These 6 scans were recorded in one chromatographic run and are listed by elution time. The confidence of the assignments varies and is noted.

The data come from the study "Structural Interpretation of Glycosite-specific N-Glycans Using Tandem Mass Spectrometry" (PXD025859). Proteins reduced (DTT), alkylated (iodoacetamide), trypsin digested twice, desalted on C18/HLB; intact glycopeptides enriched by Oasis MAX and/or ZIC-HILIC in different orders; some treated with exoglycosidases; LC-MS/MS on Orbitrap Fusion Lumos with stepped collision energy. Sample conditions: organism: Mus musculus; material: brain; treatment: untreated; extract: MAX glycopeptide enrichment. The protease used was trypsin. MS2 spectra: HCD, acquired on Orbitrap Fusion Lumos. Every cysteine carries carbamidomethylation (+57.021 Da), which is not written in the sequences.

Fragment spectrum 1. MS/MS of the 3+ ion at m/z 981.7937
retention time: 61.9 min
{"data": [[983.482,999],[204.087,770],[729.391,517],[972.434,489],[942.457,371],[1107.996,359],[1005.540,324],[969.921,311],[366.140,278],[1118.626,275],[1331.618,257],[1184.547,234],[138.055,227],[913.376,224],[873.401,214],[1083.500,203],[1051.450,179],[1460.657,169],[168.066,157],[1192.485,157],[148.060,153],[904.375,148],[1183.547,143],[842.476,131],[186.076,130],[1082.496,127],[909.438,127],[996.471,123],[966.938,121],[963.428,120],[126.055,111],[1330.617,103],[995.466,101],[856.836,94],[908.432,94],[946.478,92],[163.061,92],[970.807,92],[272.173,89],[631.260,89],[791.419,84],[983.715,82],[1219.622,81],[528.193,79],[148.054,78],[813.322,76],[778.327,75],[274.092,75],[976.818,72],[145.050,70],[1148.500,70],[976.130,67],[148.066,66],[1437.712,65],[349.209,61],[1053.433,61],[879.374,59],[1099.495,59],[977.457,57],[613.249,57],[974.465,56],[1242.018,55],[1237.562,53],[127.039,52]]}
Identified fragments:
y6 729.391
b14++ 813.322
y7 842.476
b15++ 856.836
b16-H2O++ 904.375
b16++ 913.376
b17++ 969.921
y8 1005.540
b18++ 1051.450
b19++ 1107.996
y9 1118.626
y23-H2O++ 1330.617
Suggested sequence: KHSFEECCTSSSGQSIIYIPQDITR
Reliability: fairly confident
Precursor neutral mass: 2942.359 Da
Another precursor seems to contribute: SENGLEFTSSGSANTETTK (2+, m/z 980.45): y3 349.209, y9 908.432, y10 995.466, y11 1082.496, y12 1183.547

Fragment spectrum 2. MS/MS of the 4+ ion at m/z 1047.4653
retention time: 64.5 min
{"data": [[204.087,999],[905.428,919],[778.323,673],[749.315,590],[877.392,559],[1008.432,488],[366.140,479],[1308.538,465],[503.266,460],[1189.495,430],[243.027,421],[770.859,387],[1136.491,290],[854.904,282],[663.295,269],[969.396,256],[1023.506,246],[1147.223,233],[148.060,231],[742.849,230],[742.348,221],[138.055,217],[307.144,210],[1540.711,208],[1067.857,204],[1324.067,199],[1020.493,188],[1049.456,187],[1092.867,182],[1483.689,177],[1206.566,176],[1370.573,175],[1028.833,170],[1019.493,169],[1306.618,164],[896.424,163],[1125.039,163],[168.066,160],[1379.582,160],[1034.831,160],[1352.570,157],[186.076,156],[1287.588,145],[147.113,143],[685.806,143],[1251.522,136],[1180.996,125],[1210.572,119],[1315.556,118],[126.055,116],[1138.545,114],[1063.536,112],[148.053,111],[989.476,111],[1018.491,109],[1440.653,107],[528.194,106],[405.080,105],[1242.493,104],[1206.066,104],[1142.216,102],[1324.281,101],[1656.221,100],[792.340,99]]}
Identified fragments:
y1 147.113
y2 307.144
y4 503.266
y5 663.295
b12++ 685.806
b13++ 742.348
b13++ iso1 742.849
b14++ 770.859
y6 778.323
b16++ 854.904
y7 877.392
b17-H2O++ 896.424
b17++ 905.428
b19++ 989.476
y8 1008.432
y10 1136.491
y25++ 1189.495
b11 1210.572
y11 1251.522
y12 1308.538
y28-NH3++ 1315.556
y28++ 1324.067
y29++ 1352.570
y13 1379.582
b13 1483.689
b14 1540.711
Suggested sequence: LLPCLHSACSACLGPATPAAANNSGDGGSAGDGAMVDCPVCK
Reliability: fairly confident
Precursor neutral mass: 4185.832 Da

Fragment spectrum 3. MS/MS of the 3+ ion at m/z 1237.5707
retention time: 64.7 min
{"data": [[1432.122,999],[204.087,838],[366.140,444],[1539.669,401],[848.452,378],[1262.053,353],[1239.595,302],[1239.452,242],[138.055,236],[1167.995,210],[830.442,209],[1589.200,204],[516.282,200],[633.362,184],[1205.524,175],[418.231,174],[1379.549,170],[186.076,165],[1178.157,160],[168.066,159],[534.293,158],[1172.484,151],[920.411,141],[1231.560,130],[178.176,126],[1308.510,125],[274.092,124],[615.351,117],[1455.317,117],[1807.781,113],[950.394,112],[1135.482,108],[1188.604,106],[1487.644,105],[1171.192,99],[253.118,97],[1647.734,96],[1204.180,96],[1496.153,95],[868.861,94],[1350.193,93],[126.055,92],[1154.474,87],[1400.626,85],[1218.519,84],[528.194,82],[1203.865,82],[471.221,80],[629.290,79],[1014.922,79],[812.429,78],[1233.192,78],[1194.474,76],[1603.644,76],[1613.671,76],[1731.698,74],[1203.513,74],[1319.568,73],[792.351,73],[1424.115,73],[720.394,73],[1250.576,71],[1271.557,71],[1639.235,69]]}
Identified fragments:
y4 418.231
b5-H2O 516.282
b5 534.293
b6-H2O 615.351
b6 633.362
b7 720.394
b8-H2O 830.442
b8 848.452
p-H2O+++ 1231.560
y12 1250.576
y23++ 1262.053
y24++ 1319.568
y26++ 1432.122
y27-NH3++ 1487.644
y27++ 1496.153
y28++ 1539.669
y29++ 1589.200
Suggested sequence: VTFSVVSQPQDPHQGSLQSCYDSGLEESETPSSK
Reliability: tentative
Precursor neutral mass: 3709.690 Da

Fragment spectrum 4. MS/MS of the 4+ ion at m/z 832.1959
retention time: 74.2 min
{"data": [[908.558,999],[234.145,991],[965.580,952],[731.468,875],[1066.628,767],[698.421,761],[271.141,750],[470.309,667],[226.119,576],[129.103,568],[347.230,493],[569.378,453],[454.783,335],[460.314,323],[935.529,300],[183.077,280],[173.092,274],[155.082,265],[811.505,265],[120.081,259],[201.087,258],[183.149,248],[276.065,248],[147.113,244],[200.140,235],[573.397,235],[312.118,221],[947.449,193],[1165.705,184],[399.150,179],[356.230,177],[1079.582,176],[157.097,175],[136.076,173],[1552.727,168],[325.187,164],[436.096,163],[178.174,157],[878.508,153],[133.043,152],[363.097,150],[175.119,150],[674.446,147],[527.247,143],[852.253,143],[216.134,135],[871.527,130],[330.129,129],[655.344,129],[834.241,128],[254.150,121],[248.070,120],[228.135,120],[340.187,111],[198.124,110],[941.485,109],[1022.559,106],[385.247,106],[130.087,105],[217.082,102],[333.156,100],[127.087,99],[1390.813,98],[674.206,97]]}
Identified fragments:
internal GP-CO 127.087
a2 129.103
imm Y 136.076
internal GP 155.082
b2 157.097
y1 175.119
internal PQ-CO 198.124
internal NI-CO 200.140
internal PQ 226.119
internal NI 228.135
b3 271.141
internal PQV 325.187
internal PIE 340.187
y3-NH3 356.230
y8++ 454.783
y4 470.309
internal PQTEA 527.247
y5 569.378
y6 698.421
y7 811.505
y8 908.558
y9 965.580
y10 1066.628
y11 1165.705
y13 1390.813
Suggested sequence: GVNIGGAGSYIYEKPQTEAPQVTGPIEVPVVR
Reliability: fairly confident
Precursor neutral mass: 3324.754 Da
Another precursor seems to contribute: EAESCDCLQGFQLTHSLGGGTGSGM(+15.99)GTLLISK (4+, m/z 832.64): y1 147.113, b2 201.087, y2 234.145, b3 330.129, y3 347.230, y4 460.314, y5 573.397, y6 674.446, y7 731.468, b7 852.253, y8 878.508, y9 935.529, y10 1022.559, y11 1079.582

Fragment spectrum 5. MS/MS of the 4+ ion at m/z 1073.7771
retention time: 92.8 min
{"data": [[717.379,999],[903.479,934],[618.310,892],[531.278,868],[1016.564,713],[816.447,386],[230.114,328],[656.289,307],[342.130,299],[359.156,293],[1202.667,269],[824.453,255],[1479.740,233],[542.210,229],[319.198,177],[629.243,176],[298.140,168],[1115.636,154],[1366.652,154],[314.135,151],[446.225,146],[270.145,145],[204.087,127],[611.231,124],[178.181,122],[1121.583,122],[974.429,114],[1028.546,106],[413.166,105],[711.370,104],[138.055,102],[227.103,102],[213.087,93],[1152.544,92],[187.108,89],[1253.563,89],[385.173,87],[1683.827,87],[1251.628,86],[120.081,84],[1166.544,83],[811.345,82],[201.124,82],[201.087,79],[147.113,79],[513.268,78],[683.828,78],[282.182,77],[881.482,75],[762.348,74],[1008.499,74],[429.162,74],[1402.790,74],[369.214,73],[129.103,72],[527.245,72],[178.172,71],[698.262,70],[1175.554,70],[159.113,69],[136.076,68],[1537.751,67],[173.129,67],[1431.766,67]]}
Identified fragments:
imm F 120.081
y1-H2O 129.103
y1 147.113
internal SV-CO 159.113
internal SV 187.108
internal AE 201.087
y2-NH3 201.124
b2-NH3 213.087
internal EP 227.103
b2 230.114
internal EPA 298.140
internal SPE 314.135
y3 319.198
b3-NH3 342.130
b3 359.156
internal PDTA 385.173
internal PEDA 413.166
internal SPED 429.162
y5-H2O 513.268
b5 527.245
y5 531.278
internal PEDAE 542.210
y6 618.310
internal PEDAES 629.243
b6 656.289
b12++ 683.828
internal PQKDEL 711.370
y7 717.379
y8 816.447
y9 903.479
y10 1016.564
y11 1115.636
b21-NH3++ 1166.544
y12 1202.667
b11 1253.563
b12 1366.652
y14 1402.790
b13 1479.740
b15 1683.827
Suggested sequence: TQEPAEPQKDELLGFTDQSFSPEDAESLSVLSVVSPDTAK
Reliability: fairly confident
Precursor neutral mass: 4291.079 Da

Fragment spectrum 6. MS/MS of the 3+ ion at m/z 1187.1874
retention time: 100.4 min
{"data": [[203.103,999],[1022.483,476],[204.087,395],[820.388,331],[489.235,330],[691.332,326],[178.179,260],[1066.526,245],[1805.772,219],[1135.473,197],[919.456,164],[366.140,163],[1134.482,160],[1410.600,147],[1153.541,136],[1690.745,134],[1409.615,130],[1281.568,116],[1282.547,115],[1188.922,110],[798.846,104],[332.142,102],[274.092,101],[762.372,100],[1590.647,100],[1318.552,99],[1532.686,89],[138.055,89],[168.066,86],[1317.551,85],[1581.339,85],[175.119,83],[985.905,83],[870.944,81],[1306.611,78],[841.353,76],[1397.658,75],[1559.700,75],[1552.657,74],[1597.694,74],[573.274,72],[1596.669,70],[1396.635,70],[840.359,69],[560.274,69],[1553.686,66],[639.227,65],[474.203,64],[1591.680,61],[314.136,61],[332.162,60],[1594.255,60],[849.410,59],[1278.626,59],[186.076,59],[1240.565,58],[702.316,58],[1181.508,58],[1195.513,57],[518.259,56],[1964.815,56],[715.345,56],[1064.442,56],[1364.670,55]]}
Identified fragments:
y1 175.119
y4 518.259
y10 1134.482
p-NH3+++ 1181.508
y11 1281.568
y13 1409.615
b17 1964.815
Suggested sequence: NVETLEGNQGQMCINM(+15.99)EWGAFGDNGCLDDIR
Reliability: doubtful
Close rivals: NVETLEGNQGQM(+15.99)CINMEWGAFGDNGCLDDIR (doubtful)
Precursor neutral mass: 3558.540 Da